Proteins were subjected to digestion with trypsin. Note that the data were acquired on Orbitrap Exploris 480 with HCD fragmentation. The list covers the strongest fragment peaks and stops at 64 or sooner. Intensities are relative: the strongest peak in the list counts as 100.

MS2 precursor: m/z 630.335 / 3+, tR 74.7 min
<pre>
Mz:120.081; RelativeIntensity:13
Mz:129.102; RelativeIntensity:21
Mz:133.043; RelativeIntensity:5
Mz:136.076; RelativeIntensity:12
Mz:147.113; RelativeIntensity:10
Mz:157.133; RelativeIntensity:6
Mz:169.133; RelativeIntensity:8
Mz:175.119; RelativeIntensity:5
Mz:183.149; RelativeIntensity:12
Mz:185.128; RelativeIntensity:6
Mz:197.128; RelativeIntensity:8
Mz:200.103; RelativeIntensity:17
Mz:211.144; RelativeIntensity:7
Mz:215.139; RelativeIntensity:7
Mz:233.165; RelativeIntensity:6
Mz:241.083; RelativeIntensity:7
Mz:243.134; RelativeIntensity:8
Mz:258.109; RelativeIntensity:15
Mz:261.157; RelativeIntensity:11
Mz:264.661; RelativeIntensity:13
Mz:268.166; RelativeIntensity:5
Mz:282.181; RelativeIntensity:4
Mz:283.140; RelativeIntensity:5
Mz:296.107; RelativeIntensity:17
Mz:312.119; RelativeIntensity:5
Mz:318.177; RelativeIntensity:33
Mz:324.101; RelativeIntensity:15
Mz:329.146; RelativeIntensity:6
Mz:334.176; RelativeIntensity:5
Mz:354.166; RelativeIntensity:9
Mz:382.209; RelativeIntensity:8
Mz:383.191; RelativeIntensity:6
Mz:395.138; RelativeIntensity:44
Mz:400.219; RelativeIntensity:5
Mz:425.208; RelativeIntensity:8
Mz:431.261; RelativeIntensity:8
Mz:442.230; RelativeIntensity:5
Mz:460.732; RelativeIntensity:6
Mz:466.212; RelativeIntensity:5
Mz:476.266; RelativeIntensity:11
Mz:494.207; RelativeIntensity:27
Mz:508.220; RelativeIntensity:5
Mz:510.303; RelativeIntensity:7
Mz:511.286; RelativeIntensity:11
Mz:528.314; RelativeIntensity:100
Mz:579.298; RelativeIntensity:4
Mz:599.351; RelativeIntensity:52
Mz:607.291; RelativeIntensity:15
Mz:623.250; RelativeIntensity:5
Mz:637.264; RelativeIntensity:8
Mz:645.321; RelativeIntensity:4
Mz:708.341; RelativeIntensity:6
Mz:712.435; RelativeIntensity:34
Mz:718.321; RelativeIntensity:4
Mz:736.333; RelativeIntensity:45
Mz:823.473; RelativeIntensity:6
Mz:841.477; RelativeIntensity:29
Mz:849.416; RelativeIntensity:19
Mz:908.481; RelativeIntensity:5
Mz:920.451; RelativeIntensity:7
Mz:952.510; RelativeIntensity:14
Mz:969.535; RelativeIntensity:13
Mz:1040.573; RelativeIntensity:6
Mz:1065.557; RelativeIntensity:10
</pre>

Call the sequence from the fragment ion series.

Since the precursor at m/z 630.335 has charge 3+, its neutral mass is 1887.983 Da.

With water plus a proton (19.018) as the starting point, the y ladder from the C-terminus reads:
y1 147.113: +128.095 = K
y2 261.157: +114.044 = N
y3 318.177: +57.020 = G
y4 431.261: +113.084 = L/I
y5 528.314: +97.053 = P
y6 599.351: +71.037 = A
y7 712.435: +113.084 = L/I
y8 841.477: +129.042 = E
y9 969.535: +128.058 = Q
y10 1040.573: +71.038 = A
From the final y ion to the whole peptide (MH+): 848.42 = an open gap

Take a proton (1.007) as the start and read the b series from the N-terminus:
b2 324.101: +323.094 = a gap consistent with C(+57.02) + Y
b3 395.138: +71.037 = A
b4 494.207: +99.069 = V
b5 607.291: +113.084 = L/I
b6 736.333: +129.042 = E
b7 849.416: +113.083 = L/I
b8 920.451: +71.035 = A

Combined: [323.094]AVLELAQELAPLGNK. These steps give only the mass of each gap. Read L as L or I.

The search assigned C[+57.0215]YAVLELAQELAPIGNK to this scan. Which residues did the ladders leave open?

The gap of 323.094 is C[+57.0215]Y, calculated 323.094.
Peptide mass: 1887.976 Da (calculated).

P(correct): 99%
Interpreted peaks:
- y1, 147.113
- y2, 261.157
- y3, 318.177
- y4, 431.261
- y5, 528.314
- y5++, 264.661
- y6, 599.351
- y7, 712.435
- y8, 841.477
- y9, 969.535
- y10, 1040.573
- b2, 324.101
- b3, 395.138
- b4, 494.207
- b5, 607.291
- b6, 736.333
- b7, 849.416
- b8, 920.451
- y1-H2O, 129.102
- y5-NH3, 511.286
- y8-H2O, 823.473
- y9-NH3, 952.510
- y9-H2O++, 476.266
- b6-H2O, 718.321
- a1, 133.043
- a2, 296.107
- a4, 466.212
- a5, 579.298
- a6, 708.341
- internal LA-CO, 157.133
- internal PI-CO, 183.149
- internal LA, 185.128
- internal AQ, 200.103
- internal PI, 211.144
- internal LE-CO, 215.139
- internal LE, 243.134
- internal QE, 258.109
- internal PIG, 268.166
- internal LAP, 282.181
- internal AQE, 329.146
- internal YAV, 334.176
- internal PIGN, 382.209
- internal ELAQ, 442.230
- imm. Y, 136.076